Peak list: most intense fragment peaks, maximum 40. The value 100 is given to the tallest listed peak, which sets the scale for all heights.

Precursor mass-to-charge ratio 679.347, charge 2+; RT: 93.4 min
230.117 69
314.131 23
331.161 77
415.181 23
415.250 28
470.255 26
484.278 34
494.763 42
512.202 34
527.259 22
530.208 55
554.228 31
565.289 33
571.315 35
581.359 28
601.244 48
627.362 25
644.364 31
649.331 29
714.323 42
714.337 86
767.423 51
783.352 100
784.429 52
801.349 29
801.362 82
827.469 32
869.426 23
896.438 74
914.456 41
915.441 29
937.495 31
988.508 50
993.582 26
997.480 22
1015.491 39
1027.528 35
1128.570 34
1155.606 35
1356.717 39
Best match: DDIGEALSLLTPN
Est. probability: 0.99
PTMs: none
Chemical formula: C58H96N14O23
Calculated monoisotopic mass: 1356.6773 Da
Explained intensity: 49%
Precursor neutral mass: 1356.679 Da
Specificity: one end was not made by the enzyme
Annotated peaks: y2 (230.117), y3-NH3 (314.131), y3 (331.161), int(DIGE) (415.181), b5-H2O (512.202), b5 (530.208), b6 (601.244), y6 (644.364), b7 (714.337), b8-H2O (783.352), b8 (801.362), b9-H2O (896.438), b9 (914.456), b10 (1027.528), b11 (1128.570)

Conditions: The enzyme used for digestion was trypsin. Which instrument? timsTOF HT.